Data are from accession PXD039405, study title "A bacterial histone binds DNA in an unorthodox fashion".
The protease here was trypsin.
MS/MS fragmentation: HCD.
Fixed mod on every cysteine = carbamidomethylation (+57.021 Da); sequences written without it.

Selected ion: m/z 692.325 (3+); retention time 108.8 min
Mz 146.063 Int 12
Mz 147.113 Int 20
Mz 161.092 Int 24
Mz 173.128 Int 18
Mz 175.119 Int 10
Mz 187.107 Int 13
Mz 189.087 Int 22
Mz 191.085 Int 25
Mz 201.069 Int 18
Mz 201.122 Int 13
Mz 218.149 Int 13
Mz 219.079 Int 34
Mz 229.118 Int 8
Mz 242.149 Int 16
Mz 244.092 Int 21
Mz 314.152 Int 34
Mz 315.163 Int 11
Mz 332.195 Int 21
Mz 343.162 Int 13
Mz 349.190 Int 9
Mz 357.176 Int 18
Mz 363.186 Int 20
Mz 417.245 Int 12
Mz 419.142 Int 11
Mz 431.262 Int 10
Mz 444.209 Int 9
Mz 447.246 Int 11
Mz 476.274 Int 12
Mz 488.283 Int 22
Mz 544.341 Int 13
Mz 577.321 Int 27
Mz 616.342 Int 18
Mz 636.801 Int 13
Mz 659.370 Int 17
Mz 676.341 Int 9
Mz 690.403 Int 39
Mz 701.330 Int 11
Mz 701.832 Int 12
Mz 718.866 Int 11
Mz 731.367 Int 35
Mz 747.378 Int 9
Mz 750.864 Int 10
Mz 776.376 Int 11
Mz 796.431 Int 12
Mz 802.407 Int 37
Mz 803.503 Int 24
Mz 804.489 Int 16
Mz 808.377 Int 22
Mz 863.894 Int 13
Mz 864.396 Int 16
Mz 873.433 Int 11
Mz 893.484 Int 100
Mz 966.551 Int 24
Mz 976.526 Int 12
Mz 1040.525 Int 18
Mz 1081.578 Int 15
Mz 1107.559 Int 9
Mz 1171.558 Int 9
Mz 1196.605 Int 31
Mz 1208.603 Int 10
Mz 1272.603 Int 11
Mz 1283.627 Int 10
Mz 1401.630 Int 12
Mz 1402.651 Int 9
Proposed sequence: MSLQDVETMM[+15.9949]PHDLVNAK (95%); or MSLQDVETM[+15.9949]MPHDLVNAK (5%)
The peaks do not settle the modification site.
Modified residues: oxidation on M10; Monoisotopic mass: 2073.9533 Da; Share of listed intensity explained: 54%; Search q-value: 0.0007; Species: Bdellovibrio bacteriovorus; Order taken from the database: M1-S2, L3-Q4
Peak labels (best match): 147.11 [y1]; 191.09 [a2]; 201.07 [b2-H2O]; 201.12 [y2-NH3]; 218.15 [y2]; 219.08 [b2]; 229.12 [int. VE]; 242.15 [int. LQ]; 244.09 [int. QD]; 314.15 [b3-H2O]; 315.16 [y3-NH3]; 332.20 [y3]; 343.16 [int. QDV]; 357.18 [int. LQD]; 431.26 [y4]; 444.21 [int. SLQD]; 447.25 [y8++]; 544.34 [y5]; 636.80 [y11++]; 659.37 [y6]; 676.34 [int. PHDLVN]; 701.33 [y12++]; 701.83 [y12++ M+1]; 718.87 [y13-CH4SO++]; 750.86 [y13++]; 776.38 [y14-CH4SO++]; 796.43 [y7]; 808.38 [y14++]; 893.48 [y8]; 976.53 [y9-CH4SO]; 1040.53 [y9]; 1107.56 [y10-CH4SO]; 1171.56 [y10]; 1208.60 [y11-CH4SO]; 1272.60 [y11]; 1401.63 [y12]